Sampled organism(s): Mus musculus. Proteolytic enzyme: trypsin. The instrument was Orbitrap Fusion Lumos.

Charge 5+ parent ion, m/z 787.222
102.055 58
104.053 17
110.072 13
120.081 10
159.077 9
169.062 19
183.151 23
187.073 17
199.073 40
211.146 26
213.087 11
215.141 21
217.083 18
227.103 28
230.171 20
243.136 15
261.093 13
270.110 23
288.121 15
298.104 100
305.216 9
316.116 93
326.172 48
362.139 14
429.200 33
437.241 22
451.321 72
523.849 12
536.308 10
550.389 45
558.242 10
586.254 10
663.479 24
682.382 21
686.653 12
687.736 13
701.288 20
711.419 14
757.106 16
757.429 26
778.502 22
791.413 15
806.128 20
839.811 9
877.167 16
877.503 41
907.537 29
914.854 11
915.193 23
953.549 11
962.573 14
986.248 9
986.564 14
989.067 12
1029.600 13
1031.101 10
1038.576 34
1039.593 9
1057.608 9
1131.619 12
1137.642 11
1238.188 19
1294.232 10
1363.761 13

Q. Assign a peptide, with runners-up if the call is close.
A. (+42.01)-GSELESAMETLINVFHAHSGK(+304.21)EGDK(+304.21)YK(+304.21)
Certainty: 99%

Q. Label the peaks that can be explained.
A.
298.104  b3-H2O
316.116  b3
451.321  y1
102.055  Imm-E
877.503  y15^3 M+1
429.200  b4
915.193  y16^3 M+1
806.128  y13^3
169.062  b2-H2O
187.073  b2
104.053  Imm-M
757.106  y12^3
877.167  y15^3
288.121  a3
711.419  y11^3
962.573  y9^2
362.139  internal-MET
110.072  Imm-H
687.736  y10^3
523.849  y3^2
914.854  y16^3
558.242  b5
1031.101  y10^2
120.081  Imm-F
159.077  a2
986.248  y18^3
305.216  whole tag
1057.608  y11-H2O^2

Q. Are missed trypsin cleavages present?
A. Yes, 2: after K21 and K25.

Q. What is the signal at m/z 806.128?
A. m/z 806.128 corresponds to y13^3, i.e. the last 13 residues (FHAHSGKEGDKYK), charge 3+.